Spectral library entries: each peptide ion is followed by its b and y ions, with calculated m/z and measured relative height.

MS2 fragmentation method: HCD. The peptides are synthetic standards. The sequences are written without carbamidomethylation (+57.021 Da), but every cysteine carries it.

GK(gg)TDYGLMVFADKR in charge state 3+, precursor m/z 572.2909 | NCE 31
152.111;3 <y2++>
175.119;11 <y1>
245.143;3 <y4++>
300.167;17 <b2>
303.214;49 <y2>
318.677;20 <y5++>
368.211;15 <y6++>
368.667;1 <b6++>
401.214;6 <b3>
418.241;9 <y3>
425.209;3 <b7++>
433.731;15 <y7++>
489.278;29 <y4>
490.273;9 <y8++>
516.241;3 <b4>
518.784;9 <y9++>
540.263;3 <b9++>
600.316;26 <y10++>
636.346;100 <y5>
657.829;22 <y11++>
679.305;5 <b5>
708.353;93 <y12++>
735.415;61 <y6>
736.326;14 <b6>
849.410;37 <b7>
866.455;40 <y7>
979.539;5 <y8>
980.451;23 <b8>
1036.561;13 <y9>
1079.519;6 <b9>
1199.624;3 <y10>

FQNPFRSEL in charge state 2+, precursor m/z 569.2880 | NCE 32
132.102;4 <y1>
276.134;47 <b2>
374.703;8 <y6++>
390.177;8 <b3>
504.278;5 <y4>
651.346;6 <y5>
748.399;96 <y6>
790.399;2 <b6>
862.442;100 <y7>
990.500;4 <y8>
1006.474;3 <b8>

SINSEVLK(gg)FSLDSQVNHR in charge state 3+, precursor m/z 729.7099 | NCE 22
175.119;3 <y1>
201.123;24 <b2>
312.178;1 <y2>
315.166;10 <b3>
370.694;4 <y6++>
402.198;3 <b4>
426.221;4 <y3>
428.207;2 <y7++>
484.749;2 <y8++>
525.289;3 <y4>
528.265;5 <y9++>
531.241;4 <b5>
601.799;10 <y10++>
630.309;3 <b6>
653.348;3 <y5>
722.868;24 <y11++>
724.375;25 <b12++>
740.380;6 <y6>
743.393;1 <b7>
779.410;24 <y12++>
828.944;32 <y13++>
855.407;7 <y7>
893.466;19 <y14++>
936.982;39 <y15++>
968.491;3 <y8>
994.003;100 <y16++>
1055.523;3 <y9>
1132.600;1 <b9>
1202.591;3 <y10>

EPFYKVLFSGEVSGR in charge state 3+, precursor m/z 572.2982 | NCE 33
175.119;11 <y1>
209.624;3 <y4++>
227.103;2 <b2>
232.140;11 <y2>
302.656;1 <y6++>
319.172;69 <y3>
346.172;3 <y7++>
418.241;79 <y4>
419.706;1 <y8++>
547.283;30 <y5>
589.830;8 <y11++>
604.305;86 <y6>
649.327;2 <b11++>
671.362;4 <y12++>
691.337;100 <y7>
744.896;3 <y13++>
764.398;2 <b6>
838.405;34 <y8>
951.489;12 <y9>
1050.558;7 <y10>
1178.653;1 <y11>

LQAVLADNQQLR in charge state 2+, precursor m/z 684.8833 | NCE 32
175.119;11 <y1>
242.150;100 <b2>
288.203;5 <y2>
313.187;91 <b3>
412.255;16 <b4>
416.262;4 <y3>
479.259;2 <y8++>
525.340;2 <b5>
544.320;5 <y4>
658.363;37 <y5>
773.390;32 <y6>
844.427;77 <y7>
957.511;97 <y8>
1056.580;39 <y9>
1127.617;84 <y10>

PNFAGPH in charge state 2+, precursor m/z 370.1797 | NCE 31
156.077;100 <y1>
212.103;46 <b2>
253.130;74 <y2>
310.151;84 <y3>
381.188;50 <y4>
528.257;40 <y5>
642.299;40 <y6>

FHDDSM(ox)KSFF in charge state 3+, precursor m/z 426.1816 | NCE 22
166.086;100 <y1>
258.098;1 <b4++>
285.135;18 <b2>
301.614;2 <b5++>
313.155;5 <y2>
338.162;3 <y5++>
375.132;1 <b6++>
381.678;7 <y6++>
400.162;5 <b3>
439.179;7 <b7++>
482.695;27 <b8++>
515.188;16 <b4>
528.282;21 <y4>
556.229;57 <b9++>
565.235;2 <y9++>
602.221;9 <b5>
675.317;5 <y5>
749.256;9 <b6>
877.351;4 <b7>

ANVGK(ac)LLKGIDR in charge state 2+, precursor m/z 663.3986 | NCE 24
175.119;68 <y1>
186.087;58 <b2>
285.156;26 <b3>
290.146;9 <y2>
342.177;6 <b4>
460.251;99 <y4>
492.814;10 <y8++>
512.283;30 <b5>
521.324;70 <y9++>
570.859;100 <y10++>
588.346;55 <y5>
625.367;38 <b6>
627.880;36 <y11++>
701.430;49 <y6>
738.451;40 <b7>
814.515;70 <y7>
866.546;10 <b8>
984.620;7 <y8>
1036.651;10 <b10>
1041.641;83 <y9>
1140.710;10 <y10>
1151.678;68 <b11>